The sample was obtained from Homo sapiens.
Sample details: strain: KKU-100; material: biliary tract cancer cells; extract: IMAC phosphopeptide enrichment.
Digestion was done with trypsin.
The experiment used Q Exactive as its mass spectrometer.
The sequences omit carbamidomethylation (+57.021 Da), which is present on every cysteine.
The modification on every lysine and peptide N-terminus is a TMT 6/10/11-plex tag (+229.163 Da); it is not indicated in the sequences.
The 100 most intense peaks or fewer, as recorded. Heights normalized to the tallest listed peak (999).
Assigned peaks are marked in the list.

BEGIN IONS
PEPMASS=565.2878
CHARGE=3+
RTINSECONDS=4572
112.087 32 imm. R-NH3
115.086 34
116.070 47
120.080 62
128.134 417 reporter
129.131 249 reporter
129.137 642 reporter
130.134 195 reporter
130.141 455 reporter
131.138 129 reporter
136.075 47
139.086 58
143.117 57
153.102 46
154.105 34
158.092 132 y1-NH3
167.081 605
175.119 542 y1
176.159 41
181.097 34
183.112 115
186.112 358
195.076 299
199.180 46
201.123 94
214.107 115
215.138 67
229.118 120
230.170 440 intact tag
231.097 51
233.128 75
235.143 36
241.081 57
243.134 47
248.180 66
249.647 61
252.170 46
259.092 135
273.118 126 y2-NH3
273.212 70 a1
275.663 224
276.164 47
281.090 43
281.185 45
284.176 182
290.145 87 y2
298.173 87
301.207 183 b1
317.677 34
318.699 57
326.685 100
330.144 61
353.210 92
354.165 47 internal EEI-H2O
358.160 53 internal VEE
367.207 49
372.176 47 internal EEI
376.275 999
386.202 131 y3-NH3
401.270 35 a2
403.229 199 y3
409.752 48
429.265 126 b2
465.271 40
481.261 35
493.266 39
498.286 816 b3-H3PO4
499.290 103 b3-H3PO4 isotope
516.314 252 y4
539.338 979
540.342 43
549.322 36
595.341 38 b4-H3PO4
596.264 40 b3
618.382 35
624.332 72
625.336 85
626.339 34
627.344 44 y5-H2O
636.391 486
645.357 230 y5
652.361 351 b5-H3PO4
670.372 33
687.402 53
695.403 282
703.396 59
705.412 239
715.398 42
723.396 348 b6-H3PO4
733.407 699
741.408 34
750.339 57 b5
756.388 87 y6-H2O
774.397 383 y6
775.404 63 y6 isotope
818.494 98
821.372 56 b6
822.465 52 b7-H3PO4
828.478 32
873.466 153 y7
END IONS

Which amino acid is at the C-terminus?
Arginine, written R.

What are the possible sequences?
1) AQS[Phospho]PGAVEEILDR (0.90)

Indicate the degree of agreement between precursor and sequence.
Error +7.6 ppm vs. calculated m/z 565.2835.